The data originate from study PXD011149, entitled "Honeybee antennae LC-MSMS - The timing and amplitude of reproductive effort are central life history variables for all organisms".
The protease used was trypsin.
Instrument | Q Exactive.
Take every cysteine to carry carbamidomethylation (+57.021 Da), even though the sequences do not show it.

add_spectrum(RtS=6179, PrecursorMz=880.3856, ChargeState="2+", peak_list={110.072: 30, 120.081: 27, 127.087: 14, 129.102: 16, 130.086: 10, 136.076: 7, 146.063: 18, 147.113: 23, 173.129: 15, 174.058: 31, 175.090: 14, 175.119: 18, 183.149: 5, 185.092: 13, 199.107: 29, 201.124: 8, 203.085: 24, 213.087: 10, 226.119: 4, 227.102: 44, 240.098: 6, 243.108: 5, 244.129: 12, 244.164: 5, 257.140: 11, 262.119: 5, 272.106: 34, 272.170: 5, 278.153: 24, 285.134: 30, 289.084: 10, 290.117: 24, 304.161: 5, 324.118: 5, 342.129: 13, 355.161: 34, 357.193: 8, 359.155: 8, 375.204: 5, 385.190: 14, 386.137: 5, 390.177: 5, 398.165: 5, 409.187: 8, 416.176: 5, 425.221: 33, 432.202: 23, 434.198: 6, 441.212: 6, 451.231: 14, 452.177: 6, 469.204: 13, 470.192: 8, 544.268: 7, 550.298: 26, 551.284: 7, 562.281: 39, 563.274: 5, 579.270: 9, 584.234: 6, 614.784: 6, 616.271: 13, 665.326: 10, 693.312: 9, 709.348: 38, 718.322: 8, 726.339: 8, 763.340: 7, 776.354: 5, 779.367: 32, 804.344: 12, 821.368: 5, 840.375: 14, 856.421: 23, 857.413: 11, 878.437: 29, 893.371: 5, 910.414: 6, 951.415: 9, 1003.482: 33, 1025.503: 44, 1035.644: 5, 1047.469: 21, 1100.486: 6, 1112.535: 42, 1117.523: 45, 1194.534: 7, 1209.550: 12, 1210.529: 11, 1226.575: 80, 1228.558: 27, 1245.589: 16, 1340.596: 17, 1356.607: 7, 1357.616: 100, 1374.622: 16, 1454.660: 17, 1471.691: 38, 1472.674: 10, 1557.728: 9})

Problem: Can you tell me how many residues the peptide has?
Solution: Residues: 13.

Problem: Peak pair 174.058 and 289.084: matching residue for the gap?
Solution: Observed 115.026, residue mass 115.027, matched to aspartate (D).

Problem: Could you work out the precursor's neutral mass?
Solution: Evaluating 2 × (m/z − 1.00728) gives 1758.757 Da.

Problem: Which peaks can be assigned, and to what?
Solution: y1 +K = 147.113 | y2 +M = 278.153 | y3 +F = 425.221 | y4 +H = 562.281 | y5 +F = 709.348 | y6 +F = 856.421 | y7 +F = 1003.482 | y8 +N = 1117.523 | y9 +Q = 1245.589 | y10 +E = 1374.622 | y11 +P = 1471.691 | b1 +(ac)-M = 174.058 | b2 +D = 289.084 | b3 +P = 386.137 | y1-H2O = 129.102 | y1-NH3 = 130.086 | y4-H2O = 544.268 | y8-NH3 = 1100.486 | y9-NH3 = 1228.558 | y9-NH3^2 = 614.784 | y10-H2O = 1356.607 | y10-NH3 = 1357.616 | y11-NH3 = 1454.660 | a1 = 146.063 | internal DPE-H2O = 324.118 | internal DPE = 342.129 | internal PEQ = 355.161 | internal QNF = 390.177 | internal NFF = 409.187 | internal HFM = 416.176 | internal FFH = 432.202 | internal PEQN = 469.204 | internal FFFH = 579.270 | internal PEQNF = 616.271 | internal PEQNFF = 763.340 | imm. H = 110.072 | imm. F = 120.081

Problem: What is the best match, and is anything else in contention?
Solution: (ac)-MDPEQNFFFHFMK
Match confidence: secure, 99%
Probably co-isolated: AMSIMNSFVNDVFER, charge 2, m/z 880.41; its peaks: y1 = 175.119 | b2 = 203.085 | b3 = 290.117 | y2 = 304.161 | y3 = 451.231 | y4 = 550.298 | y5 = 665.326 | y6 = 779.367 | y7 = 878.437 | y8 = 1025.503 | y9 = 1112.535 | b11 = 1210.529 | y10 = 1226.575 | y13 = 1557.728